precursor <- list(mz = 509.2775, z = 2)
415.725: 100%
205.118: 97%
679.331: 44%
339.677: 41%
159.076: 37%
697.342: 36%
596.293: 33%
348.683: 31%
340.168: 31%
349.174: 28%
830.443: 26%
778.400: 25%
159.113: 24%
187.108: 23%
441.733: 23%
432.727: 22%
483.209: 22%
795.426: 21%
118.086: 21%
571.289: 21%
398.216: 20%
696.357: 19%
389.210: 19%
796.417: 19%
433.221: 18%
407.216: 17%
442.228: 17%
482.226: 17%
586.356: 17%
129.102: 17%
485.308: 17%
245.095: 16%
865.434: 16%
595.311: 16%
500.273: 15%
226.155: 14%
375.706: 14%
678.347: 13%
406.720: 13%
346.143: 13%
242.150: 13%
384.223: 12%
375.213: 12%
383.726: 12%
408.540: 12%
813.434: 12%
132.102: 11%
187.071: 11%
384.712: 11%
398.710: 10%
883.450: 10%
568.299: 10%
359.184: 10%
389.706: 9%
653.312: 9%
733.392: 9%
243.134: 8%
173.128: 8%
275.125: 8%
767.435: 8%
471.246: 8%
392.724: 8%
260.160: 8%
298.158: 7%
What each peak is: [(118.09, "y1 +V"), (205.12, "y2 +S"), (813.43, "b7"), (407.22, "b7++"), (187.11, "y2-H2O"), (482.23, "b4-H2O"), (483.21, "b4-NH3"), (595.31, "b5-H2O"), (596.29, "b5-NH3"), (298.16, "b5-H2O++"), (696.36, "b6-H2O"), (697.34, "b6-NH3"), (348.68, "b6-H2O++"), (349.17, "b6-NH3++"), (795.43, "b7-H2O"), (796.42, "b7-NH3"), (398.22, "b7-H2O++"), (398.71, "b7-NH3++"), (883.45, "b8-NH3"), (441.73, "b8-H2O++"), (442.23, "b8-NH3++"), (500.27, "p-H2O++"), (275.13, "int. HH")]
Likeliest peptide: QPHHITVSV
Confidence: 90%
Alternatives: nothing close
Modified residues: none; Molecular formula: C45H72N14O13; Monoisotopic mass: 1016.5403 Da; Share of listed intensity explained: 41%; Bonds covered: 2 of 8; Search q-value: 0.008
Looks chimeric with: DAPM[Oxidation]TPKQI (2+), giving y1 132.10, b2 187.07, y2 260.16, y4 485.31, y5 586.36, y6 733.39, y7 830.44

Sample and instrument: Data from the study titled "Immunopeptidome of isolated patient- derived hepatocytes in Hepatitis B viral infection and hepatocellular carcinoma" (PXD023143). organism=Homo sapiens. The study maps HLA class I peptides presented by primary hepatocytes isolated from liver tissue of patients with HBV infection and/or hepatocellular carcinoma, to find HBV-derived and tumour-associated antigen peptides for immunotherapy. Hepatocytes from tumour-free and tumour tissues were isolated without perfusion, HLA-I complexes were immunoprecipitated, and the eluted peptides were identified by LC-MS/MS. Conditions of this sample: extract: HLA-I bound peptides (immunoprecipitation). Note that the peptides were measured with no protease digestion. Recorded with HCD fragmentation (instrument: Orbitrap Fusion Lumos).